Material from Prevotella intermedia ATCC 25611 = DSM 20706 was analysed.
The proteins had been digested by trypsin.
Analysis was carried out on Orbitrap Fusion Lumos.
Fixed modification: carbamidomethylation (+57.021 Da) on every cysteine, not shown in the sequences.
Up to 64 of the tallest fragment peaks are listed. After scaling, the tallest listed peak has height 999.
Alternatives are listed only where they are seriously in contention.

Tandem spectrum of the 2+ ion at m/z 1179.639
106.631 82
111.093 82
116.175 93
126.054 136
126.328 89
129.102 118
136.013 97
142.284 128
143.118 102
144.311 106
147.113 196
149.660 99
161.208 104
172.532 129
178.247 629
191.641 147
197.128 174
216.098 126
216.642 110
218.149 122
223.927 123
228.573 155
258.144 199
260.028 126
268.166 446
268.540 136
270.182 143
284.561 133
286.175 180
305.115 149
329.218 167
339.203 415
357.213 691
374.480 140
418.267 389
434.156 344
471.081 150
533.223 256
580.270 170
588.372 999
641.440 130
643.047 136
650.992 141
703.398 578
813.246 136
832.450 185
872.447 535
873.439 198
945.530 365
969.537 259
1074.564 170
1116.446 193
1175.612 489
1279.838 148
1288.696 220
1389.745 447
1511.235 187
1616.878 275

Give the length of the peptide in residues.
It contains 23 residues.

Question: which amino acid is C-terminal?
Lysine, symbol K.

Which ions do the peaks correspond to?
[(147.113, "y1"), (218.149, "y2"), (418.267, "y4"), (588.372, "y6"), (703.398, "y7"), (832.450, "y8"), (945.530, "y9"), (1074.564, "y10"), (1175.612, "y11"), (1288.696, "y12"), (1389.745, "y13"), (1616.878, "y15"), (286.175, "b3"), (357.213, "b4"), (969.537, "b10"), (129.102, "y1-H2O"), (268.166, "b3-H2O"), (339.203, "b4-H2O"), (329.218, "a4"), (216.098, "int. NT"), (258.144, "int. SVA"), (270.182, "int. VAV")]

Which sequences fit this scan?
  VSVAVNTANLTITEIEN[+0.9840]GISLAK (0.99)

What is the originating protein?
Alkaline protease (CTI16_10840, A0AAJ3RIJ9), residues 252 to 274; number of other genes with the same peptide: 13.

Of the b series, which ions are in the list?
b3, b4 and b10.